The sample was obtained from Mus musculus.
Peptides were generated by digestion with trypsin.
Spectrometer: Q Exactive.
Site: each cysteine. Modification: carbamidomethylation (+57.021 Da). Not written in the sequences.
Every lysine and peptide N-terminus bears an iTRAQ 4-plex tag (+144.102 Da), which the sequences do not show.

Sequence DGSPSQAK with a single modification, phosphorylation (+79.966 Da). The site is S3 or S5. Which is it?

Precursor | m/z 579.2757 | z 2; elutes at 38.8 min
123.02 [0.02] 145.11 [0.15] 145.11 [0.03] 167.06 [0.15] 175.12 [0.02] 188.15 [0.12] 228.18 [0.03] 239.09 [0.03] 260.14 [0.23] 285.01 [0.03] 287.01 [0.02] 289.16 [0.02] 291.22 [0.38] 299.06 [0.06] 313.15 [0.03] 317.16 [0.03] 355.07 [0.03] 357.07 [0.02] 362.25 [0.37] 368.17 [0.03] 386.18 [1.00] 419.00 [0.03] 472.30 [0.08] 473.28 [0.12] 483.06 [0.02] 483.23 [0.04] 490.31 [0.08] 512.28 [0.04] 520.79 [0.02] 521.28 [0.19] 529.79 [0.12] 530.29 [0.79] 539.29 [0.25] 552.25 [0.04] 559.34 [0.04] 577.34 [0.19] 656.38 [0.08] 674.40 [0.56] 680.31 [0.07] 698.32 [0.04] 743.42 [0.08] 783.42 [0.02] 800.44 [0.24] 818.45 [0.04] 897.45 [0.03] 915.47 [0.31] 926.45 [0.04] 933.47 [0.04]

The ions y4 at 577.34 and y5 at 674.40 fit S3 and not S5. The modified residue is S3: DGS(+79.97)PSQAK.

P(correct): 99%
Peak annotations:
  145.11 intact tag
  260.14 b1
  289.16 a2
  291.22 y1
  313.15 int PSQ
  317.16 b2
  362.25 y2
  386.18 b3-H3PO4
  472.30 y3-H2O
  473.28 y3-NH3
  483.23 b4-H3PO4
  490.31 y3
  530.29 precursor-H3PO4^2
  559.34 y4-H2O
  577.34 y4
  656.38 y5-H2O
  674.40 y5
  698.32 b6-H3PO4
  743.42 y6-H3PO4
  800.44 y7-H3PO4